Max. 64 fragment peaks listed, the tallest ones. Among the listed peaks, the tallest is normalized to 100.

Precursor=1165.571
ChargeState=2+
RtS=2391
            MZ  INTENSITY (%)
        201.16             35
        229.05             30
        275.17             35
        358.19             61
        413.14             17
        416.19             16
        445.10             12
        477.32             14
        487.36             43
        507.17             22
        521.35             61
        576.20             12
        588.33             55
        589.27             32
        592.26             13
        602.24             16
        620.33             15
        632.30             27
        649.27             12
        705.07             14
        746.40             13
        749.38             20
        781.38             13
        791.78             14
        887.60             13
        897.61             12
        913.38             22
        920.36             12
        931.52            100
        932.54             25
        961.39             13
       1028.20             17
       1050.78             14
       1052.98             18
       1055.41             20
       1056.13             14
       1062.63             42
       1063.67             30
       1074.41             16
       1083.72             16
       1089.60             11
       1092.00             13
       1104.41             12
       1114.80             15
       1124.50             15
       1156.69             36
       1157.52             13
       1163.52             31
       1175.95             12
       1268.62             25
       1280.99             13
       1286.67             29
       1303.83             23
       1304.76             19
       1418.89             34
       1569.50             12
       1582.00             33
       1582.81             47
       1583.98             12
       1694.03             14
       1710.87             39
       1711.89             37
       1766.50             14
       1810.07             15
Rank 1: DLEYVEYDQLMPFVTPDKK
Match probability: 0.99
Lower-ranked matches: nothing close
Chemical formula: C107H160N22O34S
Cleavages seen: 13 of 18
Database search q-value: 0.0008
Order taken from the database: D1-L2, P12-V14, P16-D17
Identified fragments:
a(2) 201.16
b(2) 229.05
y(2) 275.17
b(3) 358.19
y(4) 487.36
b(4) 521.35
y(5) 588.33
a(5) 592.26
b(5)-18 602.24
b(5) 620.33
b(6) 749.38
y(13)^2 791.78
y(8) 931.52
y(8) isotope 932.54
y(9) 1062.63
y(9) isotope 1063.67
prec-18^2 1156.69
y(10) 1175.95
b(10) 1268.62
y(11)-17 1286.67
y(11) 1303.83
y(11) isotope 1304.76
y(12) 1418.89
y(13) 1582.00
y(14) 1710.87
y(14) isotope 1711.89
y(15) 1810.07

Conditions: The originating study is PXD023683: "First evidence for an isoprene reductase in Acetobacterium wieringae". Digestion was done with trypsin. MS/MS on Orbitrap Fusion Lumos, fragmentation by HCD. Fragment masses are of low resolution, good to about 0.5 m/z.